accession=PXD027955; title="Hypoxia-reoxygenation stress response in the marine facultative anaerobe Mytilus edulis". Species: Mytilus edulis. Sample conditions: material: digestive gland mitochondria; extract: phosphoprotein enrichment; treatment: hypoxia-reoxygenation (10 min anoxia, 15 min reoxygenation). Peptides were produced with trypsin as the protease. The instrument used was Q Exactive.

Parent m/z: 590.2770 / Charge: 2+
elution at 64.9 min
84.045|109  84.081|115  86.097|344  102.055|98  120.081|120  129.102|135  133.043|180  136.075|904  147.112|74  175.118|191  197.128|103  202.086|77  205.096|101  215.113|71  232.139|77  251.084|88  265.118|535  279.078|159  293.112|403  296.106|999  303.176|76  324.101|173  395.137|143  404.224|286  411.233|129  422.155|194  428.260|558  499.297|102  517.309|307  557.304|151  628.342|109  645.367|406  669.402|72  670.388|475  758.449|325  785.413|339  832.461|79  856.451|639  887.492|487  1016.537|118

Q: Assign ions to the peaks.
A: 84.045 (immonium E-H2O); 86.097 (immonium L/I); 102.055 (immonium E); 133.043 (a(1)); 136.075 (immonium Y); 175.118 (y(1)); 197.128 (PV internal); 215.113 (y(2)-NH3); 232.139 (y(2)); 296.106 (a(2)); 324.101 (b(2)); 395.137 (b(3)); 411.233 (y(4)-NH3); 428.260 (y(4)); 557.304 (y(5)); 670.388 (y(6)); 785.413 (y(7)); 856.451 (y(8))

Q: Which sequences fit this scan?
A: C[Carbamidomethyl]YADLEPVGR
Confidence: 99%